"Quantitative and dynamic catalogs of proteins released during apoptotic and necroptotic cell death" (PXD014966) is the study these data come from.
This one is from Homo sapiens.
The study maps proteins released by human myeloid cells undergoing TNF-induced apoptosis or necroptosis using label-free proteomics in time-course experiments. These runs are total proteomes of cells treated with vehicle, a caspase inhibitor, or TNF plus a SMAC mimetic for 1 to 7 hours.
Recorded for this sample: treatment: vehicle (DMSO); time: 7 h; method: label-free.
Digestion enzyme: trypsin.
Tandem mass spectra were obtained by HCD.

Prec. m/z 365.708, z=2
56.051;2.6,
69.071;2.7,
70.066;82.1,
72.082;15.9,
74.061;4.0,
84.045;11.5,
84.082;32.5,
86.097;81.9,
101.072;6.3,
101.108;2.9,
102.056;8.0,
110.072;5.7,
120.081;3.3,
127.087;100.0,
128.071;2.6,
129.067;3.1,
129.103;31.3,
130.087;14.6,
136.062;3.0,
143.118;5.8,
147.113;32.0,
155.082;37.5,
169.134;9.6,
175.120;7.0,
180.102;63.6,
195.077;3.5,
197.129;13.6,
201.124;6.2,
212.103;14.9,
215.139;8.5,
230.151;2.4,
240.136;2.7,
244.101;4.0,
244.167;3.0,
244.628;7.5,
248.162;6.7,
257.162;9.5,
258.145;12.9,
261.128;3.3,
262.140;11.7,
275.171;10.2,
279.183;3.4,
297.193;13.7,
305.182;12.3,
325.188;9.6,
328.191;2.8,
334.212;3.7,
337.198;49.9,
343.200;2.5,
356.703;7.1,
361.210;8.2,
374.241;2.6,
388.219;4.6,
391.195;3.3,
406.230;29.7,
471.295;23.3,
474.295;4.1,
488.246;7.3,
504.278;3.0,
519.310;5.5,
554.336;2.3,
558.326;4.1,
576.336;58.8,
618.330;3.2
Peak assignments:
147.113 y1 +K
248.162 y2 +T
305.182 y3 +G
406.230 y4 +T
519.310 y5 +I
576.336 y6 +G
337.198 y7^2 +P
155.082 b2 +GP
212.103 b3 +G
325.188 b4 +I
129.103 y1-H2O
130.087 y1-NH3
230.151 y2-H2O
388.219 y4-H2O
558.326 y6-H2O
328.191 y7-H2O^2
127.087 a2
297.193 a4
356.703 precursor-H2O^2
197.129 internal IT-H2O
215.139 internal IT
70.066 Imm-P
74.061 Imm-T
84.082 Imm-K-NH3
86.097 Imm-L/I
101.108 Imm-K
Potential peptides: {"GPGITGTK": "very strong, 99%"}
PTMs: none | Formula: C31H55N9O11 | Theoretical neutral mass: 729.4021 Da | Bond coverage: 7 of 7 | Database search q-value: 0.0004 | Protein match: RNA-binding protein 10 (RBM10, P98175) | Taxon: Homo sapiens | Observed mass: 729.401 Da